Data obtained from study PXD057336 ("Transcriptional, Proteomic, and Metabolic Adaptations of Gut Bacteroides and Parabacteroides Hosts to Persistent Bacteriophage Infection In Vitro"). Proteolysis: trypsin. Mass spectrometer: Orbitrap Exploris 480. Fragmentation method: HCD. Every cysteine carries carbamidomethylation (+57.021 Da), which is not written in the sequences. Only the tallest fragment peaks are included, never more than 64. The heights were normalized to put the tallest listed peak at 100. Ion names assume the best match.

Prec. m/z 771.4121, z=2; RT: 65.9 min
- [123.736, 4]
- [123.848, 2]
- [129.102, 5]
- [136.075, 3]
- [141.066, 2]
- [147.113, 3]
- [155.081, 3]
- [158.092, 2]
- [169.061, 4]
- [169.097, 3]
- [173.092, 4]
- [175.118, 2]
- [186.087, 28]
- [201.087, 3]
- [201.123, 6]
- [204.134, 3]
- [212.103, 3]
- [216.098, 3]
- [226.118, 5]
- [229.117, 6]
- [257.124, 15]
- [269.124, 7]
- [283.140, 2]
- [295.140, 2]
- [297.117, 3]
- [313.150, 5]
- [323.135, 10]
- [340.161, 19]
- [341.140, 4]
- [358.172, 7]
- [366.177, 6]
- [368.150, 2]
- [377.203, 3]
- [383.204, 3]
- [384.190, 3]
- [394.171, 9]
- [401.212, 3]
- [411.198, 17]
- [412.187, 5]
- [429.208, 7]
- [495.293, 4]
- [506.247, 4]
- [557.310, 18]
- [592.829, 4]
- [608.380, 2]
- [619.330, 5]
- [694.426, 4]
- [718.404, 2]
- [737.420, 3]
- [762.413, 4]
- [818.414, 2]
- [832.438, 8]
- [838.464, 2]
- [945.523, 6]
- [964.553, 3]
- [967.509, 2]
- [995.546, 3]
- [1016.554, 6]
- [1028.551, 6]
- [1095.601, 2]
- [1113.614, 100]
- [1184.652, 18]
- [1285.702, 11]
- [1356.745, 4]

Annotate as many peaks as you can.
1113.61: y10+, 186.09: b2+, 340.16: b4-H2O+, 557.31: y10++, 1184.65: y11+, 411.20: b5-H2O+, 257.12: b3+, 1285.70: y12+, 832.44: y7+, 429.21: b5+, 358.17: b4+, 1016.55: y9+, 945.52: y8+, 129.10: y1-H2O+, 619.33: y5+, 412.19: b5-NH3+, 495.29: internal PAINV, 506.25: y4+, 173.09: internal AT, 169.06: b2-NH3+, 1356.75: y13+, 592.83: y11++, 762.41: prec-H2O++, 169.10: internal AP, 147.11: y1+, 155.08: internal AT-H2O, 377.20: y3+, 401.21: a5+, 718.40: y6+, 1095.60: y10-H2O+, 608.38: internal PAINVL, 158.09: a2+

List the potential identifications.
ANATAPAINVLETEK
How sure: almost certain, 99%
Runners-up: -

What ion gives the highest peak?
The peak at m/z 1113.614 is assigned to y10+, which represents the last 10 residues (PAINVLETEK), charge 1+.

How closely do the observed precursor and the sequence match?
Calc. m/z 771.4121, error 0.0 ppm.

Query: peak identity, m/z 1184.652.
Peak m/z 1184.652 -> y11+: the last 11 residues (APAINVLETEK), charge 1+.